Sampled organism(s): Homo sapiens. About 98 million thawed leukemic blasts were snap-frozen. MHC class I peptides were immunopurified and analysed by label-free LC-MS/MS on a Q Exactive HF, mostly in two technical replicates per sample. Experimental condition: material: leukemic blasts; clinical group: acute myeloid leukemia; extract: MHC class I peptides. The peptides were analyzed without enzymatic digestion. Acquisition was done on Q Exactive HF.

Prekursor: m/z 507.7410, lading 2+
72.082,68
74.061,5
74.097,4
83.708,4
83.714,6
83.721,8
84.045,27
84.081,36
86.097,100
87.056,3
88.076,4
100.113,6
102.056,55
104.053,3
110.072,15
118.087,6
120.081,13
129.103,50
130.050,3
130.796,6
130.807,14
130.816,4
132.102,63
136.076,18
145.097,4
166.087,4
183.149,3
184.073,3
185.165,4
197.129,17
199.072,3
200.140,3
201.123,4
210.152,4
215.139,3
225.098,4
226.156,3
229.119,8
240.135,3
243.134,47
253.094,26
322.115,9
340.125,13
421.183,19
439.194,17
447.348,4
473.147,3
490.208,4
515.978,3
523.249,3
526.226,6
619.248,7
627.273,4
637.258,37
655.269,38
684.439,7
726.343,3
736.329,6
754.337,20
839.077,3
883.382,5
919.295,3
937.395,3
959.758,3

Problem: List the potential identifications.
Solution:
1) DHSVSEVEL - firm, 99%

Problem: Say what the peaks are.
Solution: 132.102 is y1 | 253.094 is b2 | 340.125 is b3 | 439.194 is b4 | 526.226 is b5 | 655.269 is b6 | 754.337 is b7 | 883.382 is b8 | 243.134 is y2-H2O | 322.115 is b3-H2O | 421.183 is b4-H2O | 637.258 is b6-H2O | 736.329 is b7-H2O | 225.098 is a2 | 627.273 is a6 | 726.343 is a7 | 201.123 is EV-CO internal | 229.119 is EV internal | 72.082 is imm(V) | 84.045 is imm(E-H2O) | 86.097 is imm(L/I) | 102.056 is imm(E) | 110.072 is imm(H)

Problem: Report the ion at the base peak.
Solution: m/z 86.097 is labelled imm(L/I), which refers to the immonium ion of leucine or isoleucine.

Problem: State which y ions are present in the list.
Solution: y1.

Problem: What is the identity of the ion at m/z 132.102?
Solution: The annotation at m/z 132.102 is y1, which stands for the last residue (L), charge 1+.

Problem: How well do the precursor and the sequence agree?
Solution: A theoretical m/z of 507.7406 puts the error at +0.9 ppm.